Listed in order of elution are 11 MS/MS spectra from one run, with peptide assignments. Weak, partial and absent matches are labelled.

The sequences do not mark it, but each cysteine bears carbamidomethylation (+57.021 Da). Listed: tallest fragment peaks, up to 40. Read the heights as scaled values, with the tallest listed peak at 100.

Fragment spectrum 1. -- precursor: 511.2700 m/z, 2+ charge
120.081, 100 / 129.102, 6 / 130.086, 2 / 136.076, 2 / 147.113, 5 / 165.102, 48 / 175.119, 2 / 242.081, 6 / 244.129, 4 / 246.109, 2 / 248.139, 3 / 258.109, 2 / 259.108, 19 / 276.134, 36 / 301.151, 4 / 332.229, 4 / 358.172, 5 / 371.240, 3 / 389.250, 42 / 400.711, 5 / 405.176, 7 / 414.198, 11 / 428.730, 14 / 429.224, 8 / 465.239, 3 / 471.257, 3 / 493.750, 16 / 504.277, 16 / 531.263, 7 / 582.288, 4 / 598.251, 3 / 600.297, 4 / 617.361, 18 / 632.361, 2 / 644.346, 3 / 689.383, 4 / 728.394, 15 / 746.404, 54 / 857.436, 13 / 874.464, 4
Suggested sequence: FQELDK[GG]K
Confidence: firm, 99%
Not ruled out: none close
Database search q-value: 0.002
Taxon: Phaffia rhodozyma
Peptide ends: one end was not made by the enzyme
Order not shown by the fragments: none
Peak annotations: Imm-F at 120.081 | y1-H2O at 129.102 | y1-NH3 at 130.086 | y1 at 147.113 | a2 at 248.139 | internal QE at 258.109 | b2-NH3 at 259.108 | b2 at 276.134 | internal DK[GG] at 358.172 | y2-H2O at 371.240 | y2 at 389.250 | b3 at 405.176 | y6-H2O++ at 428.730 | y6-NH3++ at 429.224 | internal LDK[GG] at 471.257 | y3 at 504.277 | internal ELDK[GG] at 600.297 | y4 at 617.361 | y5-H2O at 728.394 | y5 at 746.404 | y6-NH3 at 857.436 | y6 at 874.464

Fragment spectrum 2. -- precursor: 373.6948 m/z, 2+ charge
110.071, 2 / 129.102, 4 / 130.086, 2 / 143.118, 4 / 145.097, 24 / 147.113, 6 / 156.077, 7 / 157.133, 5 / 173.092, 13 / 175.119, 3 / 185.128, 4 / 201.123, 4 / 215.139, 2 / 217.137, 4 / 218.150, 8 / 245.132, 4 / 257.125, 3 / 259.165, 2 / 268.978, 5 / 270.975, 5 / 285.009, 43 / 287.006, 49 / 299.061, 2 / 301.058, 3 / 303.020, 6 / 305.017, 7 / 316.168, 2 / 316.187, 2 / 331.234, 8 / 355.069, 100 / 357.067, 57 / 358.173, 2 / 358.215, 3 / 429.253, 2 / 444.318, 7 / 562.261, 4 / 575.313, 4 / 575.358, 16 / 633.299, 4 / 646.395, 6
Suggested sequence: IAGFTTH
Confidence: fair, 75%
Not ruled out: none close
Peak annotations: Imm-H at 110.071 | y1 at 156.077 | a2 at 157.133 | b2 at 185.128 | y2 at 257.125 | y3 at 358.173 | y5 at 562.261 | y6 at 633.299

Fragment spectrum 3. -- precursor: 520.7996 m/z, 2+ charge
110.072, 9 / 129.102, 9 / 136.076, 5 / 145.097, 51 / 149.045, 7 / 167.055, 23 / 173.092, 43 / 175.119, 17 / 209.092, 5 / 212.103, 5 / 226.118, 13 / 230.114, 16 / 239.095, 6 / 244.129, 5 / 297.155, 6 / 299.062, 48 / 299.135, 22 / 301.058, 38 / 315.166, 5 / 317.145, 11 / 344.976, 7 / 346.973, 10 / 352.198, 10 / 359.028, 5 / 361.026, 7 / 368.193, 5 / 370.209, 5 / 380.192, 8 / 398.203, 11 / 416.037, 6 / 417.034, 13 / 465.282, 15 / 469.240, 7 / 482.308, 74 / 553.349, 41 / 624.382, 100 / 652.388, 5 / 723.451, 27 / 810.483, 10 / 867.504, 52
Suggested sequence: TAGSVAAPPLR picked at isotope +1
Confidence: firm, 99%
Not ruled out: none close
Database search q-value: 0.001
Taxon: Phaffia rhodozyma
Order not shown by the fragments: T1-A2, P8-L10
Peak annotations: a2 at 145.097 | b2 at 173.092 | y1 at 175.119 | b3-H2O at 212.103 | internal GSV-H2O at 226.118 | b3 at 230.114 | internal GSV at 244.129 | b4-H2O at 299.135 | internal AGSV at 315.166 | b4 at 317.145 | b5-H2O at 398.203 | y4-NH3 at 465.282 | b6-H2O at 469.240 | y4 at 482.308 | y5 at 553.349 | y6 at 624.382 | y7 at 723.451 | y8 at 810.483 | y9 at 867.504

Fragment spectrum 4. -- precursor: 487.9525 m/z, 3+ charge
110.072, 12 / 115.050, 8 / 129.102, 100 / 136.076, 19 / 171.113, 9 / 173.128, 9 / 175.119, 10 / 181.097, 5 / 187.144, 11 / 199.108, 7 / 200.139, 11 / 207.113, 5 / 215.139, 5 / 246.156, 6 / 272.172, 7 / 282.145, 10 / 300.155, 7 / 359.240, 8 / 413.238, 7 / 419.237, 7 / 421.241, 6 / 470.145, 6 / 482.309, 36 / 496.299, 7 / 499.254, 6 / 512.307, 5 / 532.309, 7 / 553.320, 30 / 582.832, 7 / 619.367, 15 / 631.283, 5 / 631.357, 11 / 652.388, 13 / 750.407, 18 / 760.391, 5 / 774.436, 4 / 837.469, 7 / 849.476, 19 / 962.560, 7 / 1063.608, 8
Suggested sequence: AKPTTIVMHPLPR picked at isotope +1
Confidence: firm, 99%
Not ruled out: none close
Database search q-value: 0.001
Taxon: Phaffia rhodozyma
Order not shown by the fragments: A1-K2, P10-L11
Peak annotations: Imm-H at 110.072 | y1 at 175.119 | b2 at 200.139 | y2 at 272.172 | internal PTT-H2O at 282.145 | internal PTT at 300.155 | internal PTTI at 413.238 | y11+++ at 421.241 | y4 at 482.309 | internal PTTIV at 512.307 | y9++ at 532.309 | y10++ at 582.832 | y5 at 619.367 | y11++ at 631.357 | y6 at 750.407 | y7 at 849.476 | y8 at 962.560 | y9 at 1063.608

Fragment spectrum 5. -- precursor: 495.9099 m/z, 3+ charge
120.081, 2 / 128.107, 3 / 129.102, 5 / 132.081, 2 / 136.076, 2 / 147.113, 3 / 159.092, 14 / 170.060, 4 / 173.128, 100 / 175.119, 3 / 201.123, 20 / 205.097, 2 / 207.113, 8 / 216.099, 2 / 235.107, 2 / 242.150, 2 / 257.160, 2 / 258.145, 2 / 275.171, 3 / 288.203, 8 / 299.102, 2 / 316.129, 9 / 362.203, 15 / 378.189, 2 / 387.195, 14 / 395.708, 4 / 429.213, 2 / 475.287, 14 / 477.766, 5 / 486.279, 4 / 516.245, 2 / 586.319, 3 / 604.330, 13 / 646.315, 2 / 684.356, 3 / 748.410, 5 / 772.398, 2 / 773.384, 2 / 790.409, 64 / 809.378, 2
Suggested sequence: SFAQK[GG]YENLDR picked at isotope +1
Confidence: tentative, 45%
Not ruled out: none close
Peak annotations: Imm-F at 120.081 | Imm-Y at 136.076 | y1 at 175.119 | a2 at 207.113 | b2 at 235.107 | y5 at 646.315 | y6 at 809.378

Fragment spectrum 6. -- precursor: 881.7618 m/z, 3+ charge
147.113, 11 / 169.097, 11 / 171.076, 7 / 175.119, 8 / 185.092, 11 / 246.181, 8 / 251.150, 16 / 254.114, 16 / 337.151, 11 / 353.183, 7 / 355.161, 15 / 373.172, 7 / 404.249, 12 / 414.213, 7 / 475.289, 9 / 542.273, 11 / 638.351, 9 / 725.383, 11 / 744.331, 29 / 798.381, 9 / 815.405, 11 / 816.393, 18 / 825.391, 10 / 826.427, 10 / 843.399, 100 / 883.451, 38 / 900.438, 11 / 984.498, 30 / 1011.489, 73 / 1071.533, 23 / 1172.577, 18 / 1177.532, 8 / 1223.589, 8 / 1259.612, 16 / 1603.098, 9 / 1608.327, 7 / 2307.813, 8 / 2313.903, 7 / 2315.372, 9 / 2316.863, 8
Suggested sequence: HLYQSDVPAPSSTSTSTGTSYASAVK picked at isotope +1
Confidence: firm, 99%
Not ruled out: none close
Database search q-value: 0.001
Taxon: Phaffia rhodozyma
Order not shown by the fragments: H1-L2, S5-D6, P8-A9, P10-T13, S23-A24
Peak annotations: y1 at 147.113 | internal PA at 169.097 | internal PS at 185.092 | y2 at 246.181 | b2 at 251.150 | internal PAPS at 353.183 | internal PSST at 373.172 | y4 at 404.249 | b3 at 414.213 | y5 at 475.289 | b4 at 542.273 | y6 at 638.351 | y7 at 725.383 | b6 at 744.331 | a7 at 815.405 | y17++ at 816.393 | b7-H2O at 825.391 | y8 at 826.427 | b7 at 843.399 | y9 at 883.451 | y19++ at 900.438 | y10 at 984.498 | b9 at 1011.489 | y11 at 1071.533 | y12 at 1172.577 | y13 at 1259.612

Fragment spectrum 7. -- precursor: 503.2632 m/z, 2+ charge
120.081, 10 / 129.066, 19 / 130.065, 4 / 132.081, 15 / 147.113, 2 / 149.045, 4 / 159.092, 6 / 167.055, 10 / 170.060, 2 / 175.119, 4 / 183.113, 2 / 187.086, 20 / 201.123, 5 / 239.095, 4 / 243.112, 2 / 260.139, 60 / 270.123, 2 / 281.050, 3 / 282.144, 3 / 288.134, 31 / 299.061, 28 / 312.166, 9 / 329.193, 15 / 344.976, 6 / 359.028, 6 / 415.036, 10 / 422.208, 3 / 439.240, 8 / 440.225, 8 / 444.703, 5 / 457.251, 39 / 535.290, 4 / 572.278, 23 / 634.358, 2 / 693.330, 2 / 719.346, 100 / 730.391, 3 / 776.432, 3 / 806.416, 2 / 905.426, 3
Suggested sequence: AGFTTHLMK
Confidence: speculative, 30%
Not ruled out: none close
Peak annotations: Imm-F at 120.081 | b2 at 129.066 | y1 at 147.113 | y7++ at 439.240 | y6 at 730.391

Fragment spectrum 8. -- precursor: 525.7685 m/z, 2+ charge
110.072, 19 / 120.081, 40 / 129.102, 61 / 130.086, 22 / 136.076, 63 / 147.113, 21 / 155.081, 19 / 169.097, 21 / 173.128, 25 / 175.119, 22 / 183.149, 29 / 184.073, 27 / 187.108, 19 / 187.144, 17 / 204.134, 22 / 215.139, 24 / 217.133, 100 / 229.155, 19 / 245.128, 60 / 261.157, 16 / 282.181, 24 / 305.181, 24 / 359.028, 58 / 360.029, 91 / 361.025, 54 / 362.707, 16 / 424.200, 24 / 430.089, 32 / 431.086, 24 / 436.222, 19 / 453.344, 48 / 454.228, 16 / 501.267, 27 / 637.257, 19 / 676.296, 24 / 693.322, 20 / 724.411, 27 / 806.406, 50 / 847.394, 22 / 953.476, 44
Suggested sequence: PFLQEMTGK
Confidence: firm, 99%
Not ruled out: none close
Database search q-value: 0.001
Taxon: Phaffia rhodozyma
Order not shown by the fragments: Q4-E5
Peak annotations: Imm-F at 120.081 | y1-H2O at 129.102 | y1-NH3 at 130.086 | y1 at 147.113 | y2-NH3 at 187.108 | y2 at 204.134 | a2 at 217.133 | b2 at 245.128 | y3 at 305.181 | y4 at 436.222 | y6-NH3 at 676.296 | y6 at 693.322 | y7 at 806.406 | b7 at 847.394 | y8 at 953.476

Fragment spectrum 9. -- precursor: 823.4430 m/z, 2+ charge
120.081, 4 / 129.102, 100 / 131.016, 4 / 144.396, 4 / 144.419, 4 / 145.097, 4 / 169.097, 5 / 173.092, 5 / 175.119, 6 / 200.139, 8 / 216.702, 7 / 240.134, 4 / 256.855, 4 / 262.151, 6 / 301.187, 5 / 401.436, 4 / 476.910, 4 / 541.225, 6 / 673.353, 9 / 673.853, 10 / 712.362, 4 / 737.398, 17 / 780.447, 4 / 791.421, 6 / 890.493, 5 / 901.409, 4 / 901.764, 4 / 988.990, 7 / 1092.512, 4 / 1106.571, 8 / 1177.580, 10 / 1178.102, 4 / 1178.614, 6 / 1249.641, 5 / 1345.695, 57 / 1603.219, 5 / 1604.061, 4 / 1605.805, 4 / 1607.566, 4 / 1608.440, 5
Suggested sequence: TAKPAASEVSSILESR
Confidence: good, 90%
Not ruled out: none close
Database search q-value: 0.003
Taxon: Phaffia rhodozyma
Peptide ends: one end was not made by the enzyme
Order not shown by the fragments: T1-A2, P4-A6, S7-E8, S10-E14
Peak annotations: a2 at 145.097 | b2 at 173.092 | y1 at 175.119 | internal PAA at 240.134 | y2 at 262.151 | b3 at 301.187 | y13++ at 673.353 | y13++ iso1 at 673.853 | y14++ at 737.398 | y7 at 791.421 | y8 at 890.493 | y10 at 1106.571 | y13 at 1345.695

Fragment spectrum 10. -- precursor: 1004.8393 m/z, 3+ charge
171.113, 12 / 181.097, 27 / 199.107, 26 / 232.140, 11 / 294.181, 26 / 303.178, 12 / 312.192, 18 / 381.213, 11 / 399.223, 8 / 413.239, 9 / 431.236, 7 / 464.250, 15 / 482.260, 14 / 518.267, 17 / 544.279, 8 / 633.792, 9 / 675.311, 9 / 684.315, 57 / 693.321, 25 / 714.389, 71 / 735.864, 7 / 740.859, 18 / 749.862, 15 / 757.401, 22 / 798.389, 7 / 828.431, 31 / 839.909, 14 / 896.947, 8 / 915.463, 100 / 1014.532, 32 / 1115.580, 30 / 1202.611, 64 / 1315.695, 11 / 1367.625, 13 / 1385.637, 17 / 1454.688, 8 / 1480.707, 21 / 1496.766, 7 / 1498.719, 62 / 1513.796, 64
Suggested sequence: TPTLMSPTHSSSGTIPTISTVSNPVSQAGR picked at isotope +1
Confidence: good, 90%
Not ruled out: TPLTMSPTHSSSGTIPTISTVSNPVSQAGR picked at isotope +1 (speculative, 5%)
Two adjacent residues could be the other way round.
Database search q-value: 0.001
Taxon: Phaffia rhodozyma
Order not shown by the fragments: T1-P2, T3-L4, S6-T14, P24-V25, G29-R30
Peak annotations for the first candidate: a2 at 171.113 | b2-H2O at 181.097 | b2 at 199.107 | y2 at 232.140 | internal PTL-H2O at 294.181 | y3 at 303.178 | internal PTL at 312.192 | internal PTIS at 399.223 | b4 at 413.239 | y4 at 431.236 | y5 at 518.267 | b5 at 544.279 | b13-H2O++ at 633.792 | b14-H2O++ at 684.315 | b14++ at 693.321 | y7 at 714.389 | b15-H2O++ at 740.859 | b15++ at 749.862 | y15++ at 757.401 | b16++ at 798.389 | y8 at 828.431 | b17-H2O++ at 839.909 | y9 at 915.463 | y10 at 1014.532 | y11 at 1115.580 | y12 at 1202.611 | y13 at 1315.695 | b14-H2O at 1367.625 | b14 at 1385.637 | b15-H2O at 1480.707 | y15-NH3 at 1496.766 | b15 at 1498.719 | y15 at 1513.796

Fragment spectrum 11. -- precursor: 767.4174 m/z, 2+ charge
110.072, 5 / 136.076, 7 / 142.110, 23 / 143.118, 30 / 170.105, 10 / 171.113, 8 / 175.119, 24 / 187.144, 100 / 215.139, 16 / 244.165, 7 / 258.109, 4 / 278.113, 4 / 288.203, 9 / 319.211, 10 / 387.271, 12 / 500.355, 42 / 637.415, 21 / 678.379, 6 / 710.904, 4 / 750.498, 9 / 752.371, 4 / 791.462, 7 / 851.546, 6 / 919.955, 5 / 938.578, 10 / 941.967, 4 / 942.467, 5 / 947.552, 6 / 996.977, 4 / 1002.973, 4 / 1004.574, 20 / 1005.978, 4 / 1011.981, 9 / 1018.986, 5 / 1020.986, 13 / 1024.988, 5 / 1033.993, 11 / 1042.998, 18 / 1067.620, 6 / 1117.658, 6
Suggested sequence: GTEQLGGVLSTTLTR picked at isotope +1
Confidence: good, 90%
Not ruled out: none close
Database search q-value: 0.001
Taxon: Phaffia rhodozyma
Order not shown by the fragments: G1-Q4, G7-V8, S10-T14
Peak annotations: y1 at 175.119 | y6 at 678.379 | y7 at 791.462 | y9 at 947.552 | y10 at 1004.574 | y11 at 1117.658

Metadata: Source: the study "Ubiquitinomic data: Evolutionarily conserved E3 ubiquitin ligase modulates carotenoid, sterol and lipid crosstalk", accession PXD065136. The material is from Phaffia rhodozyma. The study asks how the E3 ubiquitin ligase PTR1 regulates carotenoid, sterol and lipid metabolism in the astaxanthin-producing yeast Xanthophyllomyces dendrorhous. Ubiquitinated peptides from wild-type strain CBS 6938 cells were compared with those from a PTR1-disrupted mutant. The sample: strain: CBS 6938; material: cells; time: 12 h culture; extract: K-ε-GG ubiquitin remnant peptide enrichment. Protease: trypsin. Instrument: Q Exactive HF-X (fragmentation by HCD).